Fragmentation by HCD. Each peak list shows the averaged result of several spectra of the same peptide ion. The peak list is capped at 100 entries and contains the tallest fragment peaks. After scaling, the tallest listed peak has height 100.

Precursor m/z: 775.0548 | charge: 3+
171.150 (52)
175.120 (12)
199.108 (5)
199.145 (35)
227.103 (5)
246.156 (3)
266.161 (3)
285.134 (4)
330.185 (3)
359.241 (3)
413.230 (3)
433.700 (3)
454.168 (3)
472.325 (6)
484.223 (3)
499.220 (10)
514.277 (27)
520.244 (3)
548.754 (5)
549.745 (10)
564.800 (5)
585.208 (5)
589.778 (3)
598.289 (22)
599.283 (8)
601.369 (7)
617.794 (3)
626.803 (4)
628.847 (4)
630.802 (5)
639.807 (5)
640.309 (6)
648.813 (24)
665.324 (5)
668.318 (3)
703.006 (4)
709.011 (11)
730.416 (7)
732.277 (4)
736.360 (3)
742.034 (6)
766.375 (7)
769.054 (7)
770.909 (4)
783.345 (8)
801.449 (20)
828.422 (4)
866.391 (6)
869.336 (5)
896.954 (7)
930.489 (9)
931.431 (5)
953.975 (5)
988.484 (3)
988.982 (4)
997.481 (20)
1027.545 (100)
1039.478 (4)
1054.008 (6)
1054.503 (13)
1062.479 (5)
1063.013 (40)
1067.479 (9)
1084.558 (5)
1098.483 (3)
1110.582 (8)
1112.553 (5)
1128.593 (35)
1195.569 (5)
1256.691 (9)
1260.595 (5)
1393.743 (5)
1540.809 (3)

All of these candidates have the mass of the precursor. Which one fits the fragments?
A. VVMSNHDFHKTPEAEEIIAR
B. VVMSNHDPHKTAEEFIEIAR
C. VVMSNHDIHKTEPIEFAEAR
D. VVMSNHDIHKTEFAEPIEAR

(A)

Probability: 0.99
Peak assignments:
175.12	y1
246.16	y2
359.24	y3
472.33	y4
601.37	y5
730.42	y6
801.45	y7
930.49	y8
1027.55	y9
514.28	y9 2+
1128.59	y10
564.80	y10 2+
1256.69	y11
628.85	y11 2+
1393.74	y12
1540.81	y13
770.91	y13 2+
828.42	y14 2+
896.95	y15 2+
953.98	y16 2+
997.48	y17 2+
665.32	y17 3+
1063.01	y18 2+
709.01	y18 3+
1112.55	y19 2+
742.03	y19 3+
199.15	b2
330.19	b3
668.32	b6
783.35	b7
1067.48	b9
1195.57	b10
598.29	b10 2+
648.81	b11 2+
1110.58	y10-H2O
988.48	y17-H2O 2+
988.98	y17-NH3 2+
1054.01	y18-H2O 2+
1054.50	y18-NH3 2+
589.78	b10-NH3 2+
639.81	b11-H2O 2+
171.15	a2
1039.48	a9
769.05	precursor-H2O 3+
199.11	internal TP
227.10	internal PE
266.16	internal HK
285.13	internal FH
413.23	internal FHK
454.17	internal SNHD
640.31	b11-H2O 2+ 13C